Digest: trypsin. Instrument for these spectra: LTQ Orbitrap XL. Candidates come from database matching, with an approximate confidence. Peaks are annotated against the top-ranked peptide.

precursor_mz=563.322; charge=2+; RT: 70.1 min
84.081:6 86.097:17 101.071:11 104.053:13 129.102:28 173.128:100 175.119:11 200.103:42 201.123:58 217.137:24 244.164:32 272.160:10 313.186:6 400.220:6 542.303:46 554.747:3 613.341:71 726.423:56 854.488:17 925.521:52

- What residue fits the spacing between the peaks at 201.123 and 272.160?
  Difference 71.037, in line with alanine (A) (residue mass 71.037).

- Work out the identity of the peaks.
  175.119 = y1, 542.303 = y5, 613.341 = y6, 726.423 = y7, 854.488 = y8, 925.521 = y9, 201.123 = b2, 272.160 = b3, 400.220 = b4, 173.128 = a2, 244.164 = a3, 200.103 = AQ internal, 313.186 = AQI internal, 86.097 = immonium L/I, 101.071 = immonium Q

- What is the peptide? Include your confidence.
  * TVAQIAPNGVR | firm

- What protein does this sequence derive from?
  UDP-N-acetylmuramoyl-tripeptide--D-alanyl-D-alanine ligase (murF, Q88N80), residues 320 to 330.

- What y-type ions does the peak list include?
  y1, y5, y6, y7, y8 and y9.

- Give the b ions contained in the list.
  b2, b3 and b4.

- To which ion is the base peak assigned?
  The peak at m/z 173.128 is assigned to a2, which represents the first 2 residues (TV), charge 1+, minus CO.